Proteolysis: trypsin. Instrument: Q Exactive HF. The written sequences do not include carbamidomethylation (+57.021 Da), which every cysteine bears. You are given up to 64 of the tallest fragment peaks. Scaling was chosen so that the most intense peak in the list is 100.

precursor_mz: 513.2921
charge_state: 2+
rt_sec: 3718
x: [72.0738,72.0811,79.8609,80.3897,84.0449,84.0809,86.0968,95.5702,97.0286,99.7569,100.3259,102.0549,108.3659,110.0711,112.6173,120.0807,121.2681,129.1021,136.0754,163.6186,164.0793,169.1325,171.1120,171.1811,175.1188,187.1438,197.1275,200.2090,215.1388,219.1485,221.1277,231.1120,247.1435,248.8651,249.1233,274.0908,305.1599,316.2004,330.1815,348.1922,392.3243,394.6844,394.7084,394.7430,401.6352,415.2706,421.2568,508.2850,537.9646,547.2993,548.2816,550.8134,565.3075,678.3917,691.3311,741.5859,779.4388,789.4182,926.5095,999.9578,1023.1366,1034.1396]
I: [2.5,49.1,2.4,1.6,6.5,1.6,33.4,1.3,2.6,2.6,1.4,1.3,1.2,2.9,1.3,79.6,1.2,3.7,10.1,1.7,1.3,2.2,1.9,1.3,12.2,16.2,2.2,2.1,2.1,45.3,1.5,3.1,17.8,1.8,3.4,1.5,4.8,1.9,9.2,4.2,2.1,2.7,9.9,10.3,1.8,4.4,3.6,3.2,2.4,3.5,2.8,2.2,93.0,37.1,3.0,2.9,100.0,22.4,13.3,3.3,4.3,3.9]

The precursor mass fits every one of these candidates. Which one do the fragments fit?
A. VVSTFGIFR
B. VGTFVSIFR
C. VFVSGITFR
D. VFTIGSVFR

D, peptide VFTIGSVFR. Matches (b and y ions) = 2 for A, 2 for B, 4 for C and 9 for D.

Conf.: 99%
Peak assignments:
175.12	y1
421.26	y3
508.29	y4
565.31	y5
678.39	y6
779.44	y7
926.51	y8
247.14	b2
348.19	b3
305.16	y2-NH3
547.30	y5-H2O
548.28	y5-NH3
330.18	b3-H2O
219.15	a2
171.11	int. IG
187.14	int. TI-CO
197.13	int. TI-H2O
215.14	int. TI
221.13	int. FT-CO
231.11	int. FT-H2O
249.12	int. FT
72.08	imm V
86.10	imm L/I
120.08	imm F